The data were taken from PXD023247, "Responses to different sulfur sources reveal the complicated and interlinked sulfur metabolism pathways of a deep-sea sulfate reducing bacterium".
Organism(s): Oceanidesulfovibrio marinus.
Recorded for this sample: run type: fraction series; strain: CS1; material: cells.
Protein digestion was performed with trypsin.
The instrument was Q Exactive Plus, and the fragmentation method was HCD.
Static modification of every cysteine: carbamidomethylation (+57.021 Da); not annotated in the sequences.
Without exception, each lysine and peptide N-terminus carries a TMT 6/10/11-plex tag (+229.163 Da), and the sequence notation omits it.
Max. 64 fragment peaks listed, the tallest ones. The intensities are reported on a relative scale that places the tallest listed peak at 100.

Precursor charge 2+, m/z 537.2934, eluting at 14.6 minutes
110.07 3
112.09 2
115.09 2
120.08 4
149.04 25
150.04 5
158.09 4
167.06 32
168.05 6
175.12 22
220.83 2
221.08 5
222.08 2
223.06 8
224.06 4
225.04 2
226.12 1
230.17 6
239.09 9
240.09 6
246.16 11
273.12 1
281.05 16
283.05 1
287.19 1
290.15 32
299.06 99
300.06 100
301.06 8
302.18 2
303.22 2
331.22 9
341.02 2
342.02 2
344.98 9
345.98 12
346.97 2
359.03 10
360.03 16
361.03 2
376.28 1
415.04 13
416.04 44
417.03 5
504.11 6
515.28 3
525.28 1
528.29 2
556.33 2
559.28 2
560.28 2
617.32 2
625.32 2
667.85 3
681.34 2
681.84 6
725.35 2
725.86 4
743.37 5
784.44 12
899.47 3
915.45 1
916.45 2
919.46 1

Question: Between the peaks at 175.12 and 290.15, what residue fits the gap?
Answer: The interval measures 115.03 and matches aspartate (D), residue mass 115.03.

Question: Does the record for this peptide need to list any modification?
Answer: Nope.

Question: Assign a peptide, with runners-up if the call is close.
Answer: TPQLDDR [probable, 90%]

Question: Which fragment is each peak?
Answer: 112.09 [imm R-NH3]; 158.09 [y1-NH3]; 175.12 [y1]; 230.17 [intact tag]; 273.12 [y2-NH3]; 290.15 [y2]; 303.22 [a1]; 331.22 [b1]; 528.29 [prec-H2O²⁺]; 556.33 [b3]; 725.35 [y6-H2O]; 743.37 [y6]; 784.44 [b5]; 899.47 [b6]